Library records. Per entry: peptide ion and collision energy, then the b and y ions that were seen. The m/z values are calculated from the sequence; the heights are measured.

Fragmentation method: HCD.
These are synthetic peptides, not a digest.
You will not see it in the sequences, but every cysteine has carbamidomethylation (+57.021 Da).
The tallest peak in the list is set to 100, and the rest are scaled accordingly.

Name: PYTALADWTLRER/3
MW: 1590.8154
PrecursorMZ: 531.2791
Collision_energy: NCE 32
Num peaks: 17
175.119 11 y1
261.123 13 b2
287.177 1 y4^2+
304.162 1 y2
362.171 5 b3
430.741 34 y6^2+
433.208 3 b4
488.254 3 y7^2+
523.773 10 y8^2+
580.315 12 y9^2+
615.833 24 y10^2+
644.838 3 b11^2+
666.357 100 y11^2+
709.359 2 b12^2+
732.356 2 b7
747.889 53 y12^2+
860.474 2 y6

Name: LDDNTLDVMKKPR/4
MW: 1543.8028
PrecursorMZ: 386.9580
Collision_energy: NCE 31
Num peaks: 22
175.119 33 y1
229.118 18 b2
253.495 1 y6^3+
264.684 9 y4^2+
272.172 37 y2
330.205 38 y5^2+
344.145 11 b3
363.215 1 y9^3+
379.739 29 y6^2+
400.267 44 y3
437.252 100 y7^2+
458.188 7 b4
493.794 26 y8^2+
528.362 55 y4
544.318 7 y9^2+
559.236 14 b5
601.340 2 y10^2+
637.326 1 b11^2+
659.402 53 y5
758.471 6 y6
873.497 7 y7
986.582 1 y8

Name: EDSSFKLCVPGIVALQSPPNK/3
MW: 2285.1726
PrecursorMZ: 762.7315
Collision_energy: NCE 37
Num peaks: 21
147.113 7 y1
228.134 3 y4^2+
245.077 5 b2
261.156 7 y2
358.208 19 y3
455.261 100 y4
542.293 31 y5
566.209 2 b5
610.784 3 b11^2+
667.326 2 b12^2+
670.352 10 y6
694.304 2 b6
783.436 14 y7
807.388 6 b7
854.473 21 y8
953.541 14 y9
967.419 9 b8
1066.487 11 b9
1123.647 3 y11
1220.562 7 b11
1333.646 3 b12

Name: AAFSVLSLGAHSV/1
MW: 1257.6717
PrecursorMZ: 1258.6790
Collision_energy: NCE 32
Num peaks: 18
342.177 38 y3
377.182 4 b4
413.214 11 y4
470.236 85 y5
476.250 13 b5
583.320 45 y6
589.334 12 b6
670.352 76 y7
676.366 10 b7
783.436 37 y8
789.451 9 b8
846.472 22 b9
882.504 10 y9
917.509 24 b10
969.536 11 y10
1054.568 100 b11
1116.605 9 y11
1141.600 74 b12

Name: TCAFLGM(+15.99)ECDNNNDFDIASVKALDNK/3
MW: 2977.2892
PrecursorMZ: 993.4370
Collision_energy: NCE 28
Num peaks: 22
261.156 81 y2
262.086 75 b2
333.123 92 b3
376.183 26 y3
473.272 11 y9^2+
480.191 60 b4
489.267 12 y4
529.814 10 y10^2+
560.304 32 y5
593.275 24 b5
688.399 20 y6
787.467 10 y7
874.499 28 y8
889.439 15 y16^2+
945.536 38 y9
1026.968 21 y18^2+
1058.620 24 y10
1193.518 100 y21^2+
1250.060 34 y22^2+
1320.716 16 y12
1323.594 23 y23^2+
1359.113 25 y24^2+

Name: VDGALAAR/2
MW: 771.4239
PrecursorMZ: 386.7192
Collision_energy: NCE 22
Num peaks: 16
175.119 5 y1
215.103 27 b2
215.642 1 y4^2+
246.156 5 y2
251.161 1 y5^2+
272.124 7 b3
279.672 1 y6^2+
317.193 25 y3
337.185 5 y7^2+
343.161 5 b4
430.277 41 y4
456.245 1 b5
501.314 10 y5
527.282 1 b6
558.336 64 y6
673.363 100 y7